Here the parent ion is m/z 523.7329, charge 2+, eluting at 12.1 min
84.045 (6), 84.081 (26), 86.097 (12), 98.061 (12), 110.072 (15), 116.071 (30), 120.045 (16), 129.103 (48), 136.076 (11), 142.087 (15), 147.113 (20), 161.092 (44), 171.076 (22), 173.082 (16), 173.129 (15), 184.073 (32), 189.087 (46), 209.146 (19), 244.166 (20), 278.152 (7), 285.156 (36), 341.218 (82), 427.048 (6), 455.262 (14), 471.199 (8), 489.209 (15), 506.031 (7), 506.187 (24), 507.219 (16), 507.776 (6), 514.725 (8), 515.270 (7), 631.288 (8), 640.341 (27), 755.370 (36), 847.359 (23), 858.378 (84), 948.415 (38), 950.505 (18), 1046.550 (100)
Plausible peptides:
  STCDGQNPPK 99%
Modifications: none | Elemental formula: C41H67N13O17S | Calculated mass: 1045.4499 Da | Precursor error: +1.3 ppm | Bond coverage: 7 of 9 | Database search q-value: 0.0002 | Source protein: NF-kappa-B-repressing factor (NKRF, O15226) | Taxon: Homo sapiens | Neutral mass: 1045.451 Da | Residues whose order the peaks leave open: S1-T2, G5-Q6
Matched peaks: 84.045 Q-NH3 immonium | 84.081 K-NH3 immonium | 129.103 y1-H2O | 147.113 y1 | 161.092 a2 | 171.076 b2-H2O | 189.087 b2 | 244.166 y2 | 341.218 y3 | 455.262 y4 | 514.725 p-H2O^2 | 640.341 y6 | 755.370 y7 | 858.378 y8

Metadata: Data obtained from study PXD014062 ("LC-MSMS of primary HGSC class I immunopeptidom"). Taxonomy: Homo sapiens. Sample conditions: material: ovarian tumor tissue; clinical group: high-grade serous ovarian carcinoma; extract: MHC class I immunoprecipitated peptides (W6/32). Peptides analyzed as is, no protease digest. MS/MS acquired on Q Exactive HF.